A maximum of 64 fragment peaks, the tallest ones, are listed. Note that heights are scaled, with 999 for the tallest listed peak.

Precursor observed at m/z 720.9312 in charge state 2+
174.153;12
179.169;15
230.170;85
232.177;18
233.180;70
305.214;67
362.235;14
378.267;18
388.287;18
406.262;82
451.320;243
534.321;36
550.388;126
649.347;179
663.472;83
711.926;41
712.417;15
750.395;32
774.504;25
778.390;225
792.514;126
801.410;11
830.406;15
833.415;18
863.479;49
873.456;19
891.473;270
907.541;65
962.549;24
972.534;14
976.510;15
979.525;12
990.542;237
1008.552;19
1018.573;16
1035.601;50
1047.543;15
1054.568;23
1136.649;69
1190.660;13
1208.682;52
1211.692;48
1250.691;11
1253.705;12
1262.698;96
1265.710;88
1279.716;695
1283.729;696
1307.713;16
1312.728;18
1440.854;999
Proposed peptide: (+304.21)-TQDELVK(+304.21) - almost certain, 99%
Theoretical neutral mass: 1439.8481 Da
Bond coverage: 6 of 6
Neutral mass: 1439.848 Da
Assigned peaks: cleaved tag at 305.214, a1 at 378.267, b1 at 406.262, y1 at 451.320, b2 at 534.321, y2 at 550.388, b3 at 649.347, y3 at 663.472, precursor-H2O++ at 711.926, precursor-NH3++ at 712.417, a4 at 750.395, y4-H2O at 774.504, b4 at 778.390, y4 at 792.514, a5 at 863.479, b5-H2O at 873.456, b5 at 891.473, y5 at 907.541, a6 at 962.549, b6-H2O at 972.534, b6 at 990.542, y6-NH3 at 1018.573, y6 at 1035.601, precursor at 1440.854

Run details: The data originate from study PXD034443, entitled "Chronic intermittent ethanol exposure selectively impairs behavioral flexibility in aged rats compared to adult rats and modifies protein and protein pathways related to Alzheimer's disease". Sample origin: Rattus norvegicus. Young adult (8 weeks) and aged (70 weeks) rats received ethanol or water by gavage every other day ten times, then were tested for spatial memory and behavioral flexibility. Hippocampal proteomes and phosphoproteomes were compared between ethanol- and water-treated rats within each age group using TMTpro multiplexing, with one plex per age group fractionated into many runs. The protease here was trypsin. The instrument in this experiment was Q Exactive HF.